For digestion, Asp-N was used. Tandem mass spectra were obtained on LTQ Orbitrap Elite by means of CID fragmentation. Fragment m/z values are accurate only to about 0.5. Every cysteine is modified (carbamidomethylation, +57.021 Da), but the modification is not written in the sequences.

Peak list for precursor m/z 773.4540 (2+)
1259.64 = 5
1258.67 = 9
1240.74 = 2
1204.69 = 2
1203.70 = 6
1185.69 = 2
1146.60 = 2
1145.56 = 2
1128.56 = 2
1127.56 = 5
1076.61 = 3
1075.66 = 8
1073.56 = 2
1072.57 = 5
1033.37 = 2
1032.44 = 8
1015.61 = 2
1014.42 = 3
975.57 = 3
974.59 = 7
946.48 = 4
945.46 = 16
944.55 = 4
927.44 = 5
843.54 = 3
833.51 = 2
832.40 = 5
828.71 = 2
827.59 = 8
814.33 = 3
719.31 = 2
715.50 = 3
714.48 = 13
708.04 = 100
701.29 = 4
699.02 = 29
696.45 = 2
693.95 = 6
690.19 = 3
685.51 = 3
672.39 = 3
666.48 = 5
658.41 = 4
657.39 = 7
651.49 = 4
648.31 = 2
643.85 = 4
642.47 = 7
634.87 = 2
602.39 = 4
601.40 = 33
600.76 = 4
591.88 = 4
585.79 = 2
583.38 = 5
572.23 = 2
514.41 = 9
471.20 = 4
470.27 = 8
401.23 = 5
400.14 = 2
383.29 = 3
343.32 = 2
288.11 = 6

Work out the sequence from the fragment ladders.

Precursor m/z 773.4540 at 2+ works out to 1544.893 Da neutral mass.

y ladder (C-terminus first), start = water + proton (19.018):
y2 288.11: +269.09 = a gap consistent with L/I + R
y3 401.23: +113.12 = L/I
y4 514.41: +113.18 = L/I
y5 601.40: +86.99 = S
y6 714.48: +113.08 = L/I
y7 827.59: +113.11 = L/I
y8 974.59: +147.00 = F
y9 1075.66: +101.07 = T
y? 1203.70: +128.04 = a gap consistent with K/Q, or A + G
The whole peptide (MH+) lies 342.20 above the last y ion, matching a gap consistent with R + W

From the N-terminus, the b series, with one proton (1.007) as its origin:
b? 400.14: +399.13 = a gap (residues unknown)
b? 471.20: +71.06 = A
b? 572.23: +101.03 = T
b? 719.31: +147.08 = F
b? 832.40: +113.09 = L/I
b? 945.46: +113.06 = L/I
b? 1032.44: +86.98 = S
b? 1145.56: +113.12 = L/I
b? 1258.67: +113.11 = L/I
Taking water and the last b ion from MH+ leaves 269.22 = a gap consistent with L/I + R

The complement of y 1203.70 lies 56.93 from b 400.14: G

Sequence with mass gaps: <gap 342.20>GATFLLSLL<gap 269.09>. L = Leu or Ile.

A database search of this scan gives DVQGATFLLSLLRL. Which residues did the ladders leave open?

342.20 Da is DVQ, whose residues add up to 342.154.
269.09 Da is RL, whose residues add up to 269.185.
Total: 1544.893 Da calculated, 1544.893 Da from the precursor.

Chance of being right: 99%
Assigned peaks: {"288.11": "y2", "383.29": "y3-H2O", "400.14": "b4", "401.23": "y3", "471.20": "b5", "514.41": "y4", "572.23": "b6", "583.38": "y5-H2O", "601.40": "y5", "666.48": "y12++", "696.45": "y6-H2O", "699.02": "b13-H2O++", "701.29": "b7-H2O", "708.04": "b13++", "714.48": "y6", "715.50": "y6 isotope", "719.31": "b7", "814.33": "b8-H2O", "827.59": "y7", "828.71": "y7 isotope", "832.40": "b8", "833.51": "b8 isotope", "927.44": "b9-H2O", "945.46": "b9", "946.48": "b9 isotope", "974.59": "y8", "975.57": "y8 isotope", "1014.42": "b10-H2O", "1032.44": "b10", "1033.37": "b10 isotope", "1075.66": "y9", "1076.61": "y9 isotope", "1127.56": "b11-H2O", "1145.56": "b11", "1185.69": "y11-H2O", "1203.70": "y11", "1204.69": "y11 isotope", "1240.74": "b12-H2O", "1258.67": "b12", "1259.64": "b12 isotope"}